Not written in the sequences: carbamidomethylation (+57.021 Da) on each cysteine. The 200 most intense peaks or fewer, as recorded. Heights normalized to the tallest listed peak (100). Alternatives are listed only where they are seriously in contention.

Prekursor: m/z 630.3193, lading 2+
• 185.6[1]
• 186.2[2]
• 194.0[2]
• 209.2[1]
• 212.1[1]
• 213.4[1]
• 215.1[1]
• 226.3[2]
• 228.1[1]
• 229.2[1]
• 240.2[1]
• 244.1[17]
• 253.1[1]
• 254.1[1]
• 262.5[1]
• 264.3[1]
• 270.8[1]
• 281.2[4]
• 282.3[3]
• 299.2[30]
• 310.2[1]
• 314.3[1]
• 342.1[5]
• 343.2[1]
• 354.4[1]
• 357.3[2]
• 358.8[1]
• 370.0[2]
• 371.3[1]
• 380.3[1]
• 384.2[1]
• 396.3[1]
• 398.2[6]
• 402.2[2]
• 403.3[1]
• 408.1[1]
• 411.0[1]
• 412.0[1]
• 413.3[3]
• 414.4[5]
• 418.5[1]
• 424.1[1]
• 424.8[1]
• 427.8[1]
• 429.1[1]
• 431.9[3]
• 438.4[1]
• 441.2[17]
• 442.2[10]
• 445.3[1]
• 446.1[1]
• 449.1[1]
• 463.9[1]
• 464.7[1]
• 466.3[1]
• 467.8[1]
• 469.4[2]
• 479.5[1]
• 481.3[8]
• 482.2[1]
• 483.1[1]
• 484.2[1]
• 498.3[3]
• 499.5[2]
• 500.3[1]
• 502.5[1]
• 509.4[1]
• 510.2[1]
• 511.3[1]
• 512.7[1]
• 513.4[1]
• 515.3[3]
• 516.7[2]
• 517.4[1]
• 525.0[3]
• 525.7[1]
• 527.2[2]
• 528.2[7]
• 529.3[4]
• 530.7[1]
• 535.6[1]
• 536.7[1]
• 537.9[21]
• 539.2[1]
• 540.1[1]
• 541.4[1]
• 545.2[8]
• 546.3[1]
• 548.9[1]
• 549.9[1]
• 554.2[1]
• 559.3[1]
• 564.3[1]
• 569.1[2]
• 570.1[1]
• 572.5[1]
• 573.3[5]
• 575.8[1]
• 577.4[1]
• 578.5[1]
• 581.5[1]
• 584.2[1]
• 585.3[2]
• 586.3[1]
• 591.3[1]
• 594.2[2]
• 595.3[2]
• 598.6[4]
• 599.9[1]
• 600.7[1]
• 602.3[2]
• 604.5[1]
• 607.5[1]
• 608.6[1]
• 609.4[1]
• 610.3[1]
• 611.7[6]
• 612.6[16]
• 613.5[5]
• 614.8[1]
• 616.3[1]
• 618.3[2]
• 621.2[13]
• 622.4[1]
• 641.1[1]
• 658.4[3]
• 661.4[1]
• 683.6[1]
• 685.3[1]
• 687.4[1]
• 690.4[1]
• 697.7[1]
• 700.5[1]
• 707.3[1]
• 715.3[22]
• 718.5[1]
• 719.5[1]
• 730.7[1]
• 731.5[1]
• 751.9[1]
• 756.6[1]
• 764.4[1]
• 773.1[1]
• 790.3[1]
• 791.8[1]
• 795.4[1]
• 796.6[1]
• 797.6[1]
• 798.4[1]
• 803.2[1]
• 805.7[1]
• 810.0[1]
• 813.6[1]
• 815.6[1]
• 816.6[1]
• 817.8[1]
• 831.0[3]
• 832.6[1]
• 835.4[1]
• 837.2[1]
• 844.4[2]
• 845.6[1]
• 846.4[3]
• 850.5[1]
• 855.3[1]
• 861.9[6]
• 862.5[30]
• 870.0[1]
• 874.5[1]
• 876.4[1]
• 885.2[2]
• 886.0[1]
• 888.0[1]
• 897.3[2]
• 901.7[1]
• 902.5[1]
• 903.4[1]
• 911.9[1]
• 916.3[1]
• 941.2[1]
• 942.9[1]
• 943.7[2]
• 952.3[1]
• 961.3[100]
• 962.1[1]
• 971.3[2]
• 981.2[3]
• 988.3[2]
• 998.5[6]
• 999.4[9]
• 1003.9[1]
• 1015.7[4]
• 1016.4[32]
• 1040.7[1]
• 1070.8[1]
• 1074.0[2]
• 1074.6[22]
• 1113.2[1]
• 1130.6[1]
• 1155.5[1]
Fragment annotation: 186.2 is b2, 244.1 is y2, 281.2 is b3-H2O, 299.2 is b3, 357.3 is y3, 398.2 is b4, 414.4 is y4, 431.9 is y8^2+, 481.3 is y9^2+, 528.2 is b5-NH3, 537.9 is y10^2+, 545.2 is b5, 546.3 is b5 isotope, 573.3 is y11^2+, 621.2 is prec-H2O^2+, 658.4 is y6, 715.3 is y7, 846.4 is b8, 862.5 is y8, 961.3 is y9, 998.5 is b10-H2O, 999.4 is b10-NH3, 1016.4 is b10, 1074.6 is y10
Top candidate: NAIVM[+15.9949]GEDGLPK (99%)
Elemental formula: C53H90N14O19S | Share of listed intensity explained: 60% | Cleavages seen: 9 of 11 | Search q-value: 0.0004 | Protein's organism: Acetobacterium wieringae | Order not shown by the fragments: E7-D8, P11-K12

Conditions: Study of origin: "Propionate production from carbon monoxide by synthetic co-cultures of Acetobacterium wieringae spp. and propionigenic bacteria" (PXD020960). Species listed for the study: Acetobacterium wieringae and Anaerotignum neopropionicum DSM 3847. Sample conditions: strain: Acetobacterium wieringae strain JM + Anaerotignum neopropionicum DSM 3847; material: cell pellet; treatment: carbon monoxide with 20 mM acetate; medium: basal medium with 1 mM formate, 0.1 g/L yeast extract, 20 mM acetate, CO/N2/CO2 (50:30:20) headspace; time: day 15; extract: SDS lysate, in-gel trypsin digest; fraction: gel slice 3. Digestion enzyme: trypsin. Spectra were acquired by CID fragmentation; the instrument was LTQ Orbitrap. The fragment scans are low resolution (about ±0.5 m/z).